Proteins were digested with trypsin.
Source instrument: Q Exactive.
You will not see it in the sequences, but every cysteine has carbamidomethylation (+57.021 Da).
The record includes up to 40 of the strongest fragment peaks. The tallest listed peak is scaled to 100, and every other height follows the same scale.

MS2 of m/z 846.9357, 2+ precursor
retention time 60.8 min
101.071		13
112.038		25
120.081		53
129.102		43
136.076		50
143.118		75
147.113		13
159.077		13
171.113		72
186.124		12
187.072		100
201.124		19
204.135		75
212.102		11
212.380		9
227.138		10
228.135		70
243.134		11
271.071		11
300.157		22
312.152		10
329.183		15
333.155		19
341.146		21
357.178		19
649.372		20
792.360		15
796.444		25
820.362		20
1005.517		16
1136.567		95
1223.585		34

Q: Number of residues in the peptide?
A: Its length is 16 residues.

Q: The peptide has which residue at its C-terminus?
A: Lysine (K)

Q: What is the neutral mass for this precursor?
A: Result 1691.857 Da; calc: (m/z − 1.00728) × 2.

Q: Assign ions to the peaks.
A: imm(Q) (101.071), imm(F) (120.081), y1-H2O (129.102), a2 (143.118), y1 (147.113), GE-CO internal (159.077), b2 (171.113), y2-H2O (186.124), GE internal (187.072), IS internal (201.124), y2 (204.135), PN internal (212.102), b3 (228.135), EI internal (243.134), LGE internal (300.157), a4 (329.183), FGQ internal (333.155), PNE internal (341.146), b4 (357.178), y6 (649.372), y7 (796.444), y10 (1136.567), y11 (1223.585)

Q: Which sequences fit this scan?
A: GLGEISPNEFGQFIGK
Confidence: very strong, 99%

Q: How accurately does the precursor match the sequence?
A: We calculate m/z 846.9332, so the error is +2.9 ppm.

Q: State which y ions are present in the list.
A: y1, y2, y6, y7, y10 and y11.

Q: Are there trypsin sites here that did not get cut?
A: Zero.

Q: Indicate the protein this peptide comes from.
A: DNA topoisomerase (ATP-hydrolyzing) (TPE_2771, S6A2B9, Treponema pedis), residues 550 to 565.